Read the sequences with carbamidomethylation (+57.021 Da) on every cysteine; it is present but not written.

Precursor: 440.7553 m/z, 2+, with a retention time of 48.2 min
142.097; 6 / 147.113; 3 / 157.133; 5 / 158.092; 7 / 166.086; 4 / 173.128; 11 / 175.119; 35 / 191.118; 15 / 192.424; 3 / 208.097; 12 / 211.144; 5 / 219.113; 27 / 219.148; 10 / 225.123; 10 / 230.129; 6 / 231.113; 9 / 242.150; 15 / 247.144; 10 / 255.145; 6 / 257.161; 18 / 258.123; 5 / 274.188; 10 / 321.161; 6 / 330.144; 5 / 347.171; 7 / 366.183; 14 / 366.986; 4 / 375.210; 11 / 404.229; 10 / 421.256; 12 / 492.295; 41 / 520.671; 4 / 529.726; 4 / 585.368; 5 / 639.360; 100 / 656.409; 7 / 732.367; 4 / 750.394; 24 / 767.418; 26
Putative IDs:
1. IQFAFVR - 0.99
Modifications: none | Calculated monoisotopic mass: 879.4967 Da | Mass error: -0.7 ppm | Explained intensity: 76% | Backbone bonds with an ion: 6 of 6 | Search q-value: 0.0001 | Protein match: Drebrin-like protein (MMYC01_202805, A0A175W8Z3) | Position in protein: 81-87 | Species: Madurella mycetomatis | Stretches of unproven order: none
Annotation: 639.360 -> y5, 492.295 -> y4, 175.119 -> y1, 219.113 -> internal FA, 767.418 -> y6, 750.394 -> y6-NH3, 257.161 -> y2-NH3, 191.118 -> internal FA-CO, 242.150 -> b2, 366.183 -> internal FAF, 421.256 -> y3, 247.144 -> internal FV, 225.123 -> b2-NH3, 219.148 -> internal FV-CO, 274.188 -> y2, 404.229 -> y3-NH3, 158.092 -> y1-NH3, 347.171 -> internal QFA

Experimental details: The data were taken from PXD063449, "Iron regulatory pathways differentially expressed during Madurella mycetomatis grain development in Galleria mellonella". The sample was prepared from Madurella mycetomatis. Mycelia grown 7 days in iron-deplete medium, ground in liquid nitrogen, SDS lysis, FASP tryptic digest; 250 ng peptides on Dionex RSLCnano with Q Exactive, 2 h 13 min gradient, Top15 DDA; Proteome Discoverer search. Sample conditions: strain: MM55; material: mycelia; treatment: iron limitation; time: 7 days; medium: iron-deplete yeast nitrogen base with glucose and glutamine, pH 6.5; extract: SDS lysate, FASP tryptic digest. Digestion of the proteins employed trypsin. The peptide ions were fragmented by HCD; the mass spectrometer was Q Exactive.